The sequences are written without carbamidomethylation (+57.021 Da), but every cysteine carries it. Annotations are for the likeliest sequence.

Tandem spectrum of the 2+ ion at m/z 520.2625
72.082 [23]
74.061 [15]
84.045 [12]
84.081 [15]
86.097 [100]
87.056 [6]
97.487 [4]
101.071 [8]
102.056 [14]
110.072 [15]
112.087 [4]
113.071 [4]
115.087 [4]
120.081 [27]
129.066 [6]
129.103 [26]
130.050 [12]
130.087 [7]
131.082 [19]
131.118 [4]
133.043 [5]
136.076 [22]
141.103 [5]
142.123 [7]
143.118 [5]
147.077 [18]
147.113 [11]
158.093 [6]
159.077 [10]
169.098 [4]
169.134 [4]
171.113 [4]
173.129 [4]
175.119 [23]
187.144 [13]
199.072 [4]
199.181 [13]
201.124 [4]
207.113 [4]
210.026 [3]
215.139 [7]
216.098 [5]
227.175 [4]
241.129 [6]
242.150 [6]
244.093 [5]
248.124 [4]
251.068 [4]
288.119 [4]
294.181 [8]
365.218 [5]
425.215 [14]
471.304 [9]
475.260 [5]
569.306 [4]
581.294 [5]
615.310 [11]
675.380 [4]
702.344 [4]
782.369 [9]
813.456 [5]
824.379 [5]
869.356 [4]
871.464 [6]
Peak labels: y1 175.119, y3 425.215, y6 782.369, b5 615.310, b6 702.344, y1-17 158.093, b2-17 241.129, a1 74.061, imm. E-18 84.045, imm. L/I 86.097, imm. E 102.056, imm. R-17 112.087, imm. Y 136.076
Interpretation: TRLEDSYR
Est. probability: 95%
Mods: none | Matched intensity: 38% | Cleavages seen: 4 of 7 | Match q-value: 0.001 | Precursor neutral mass: 1038.510 Da | Order taken from the database: T1-R2, L3-D5

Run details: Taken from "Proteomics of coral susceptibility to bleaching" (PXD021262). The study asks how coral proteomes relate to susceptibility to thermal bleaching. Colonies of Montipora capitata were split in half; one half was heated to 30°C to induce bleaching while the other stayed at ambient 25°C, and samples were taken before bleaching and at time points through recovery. Sample conditions: organism: Montipora capitata; material: coral tissue and skeletal matrix. Digestion protease: trypsin. The mass spectrometer used was Q Exactive, with HCD as the fragmentation method.